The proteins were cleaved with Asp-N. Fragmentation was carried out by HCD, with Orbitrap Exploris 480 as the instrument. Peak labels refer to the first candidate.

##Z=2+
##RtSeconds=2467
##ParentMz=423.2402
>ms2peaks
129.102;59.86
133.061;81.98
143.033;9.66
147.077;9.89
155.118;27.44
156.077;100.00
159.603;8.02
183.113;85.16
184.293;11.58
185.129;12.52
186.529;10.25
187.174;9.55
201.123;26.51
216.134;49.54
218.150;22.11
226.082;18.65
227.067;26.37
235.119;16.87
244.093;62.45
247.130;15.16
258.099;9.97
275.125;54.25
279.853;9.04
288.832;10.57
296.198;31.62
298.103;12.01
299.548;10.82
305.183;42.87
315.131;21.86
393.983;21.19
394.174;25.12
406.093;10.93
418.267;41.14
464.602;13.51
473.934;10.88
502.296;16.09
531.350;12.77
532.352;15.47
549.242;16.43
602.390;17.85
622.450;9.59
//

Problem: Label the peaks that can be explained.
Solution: y2 218.150, y3 305.183, y4 418.267, y5 531.350, y6 602.390, b2 244.093, b3 315.131, y2-NH3 201.123, b2-H2O 226.082, b2-NH3 227.067, b3-NH3 298.103

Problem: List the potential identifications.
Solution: DQALLSKA
Confidence: confident
Runners-up: -

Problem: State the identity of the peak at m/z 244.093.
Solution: The signal at m/z 244.093 corresponds to b2, namely the first 2 residues (DQ), charge 1+.

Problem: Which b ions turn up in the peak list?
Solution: b2 and b3.

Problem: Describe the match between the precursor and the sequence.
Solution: Since the calculated m/z is 423.2400, the error works out to +0.5 ppm.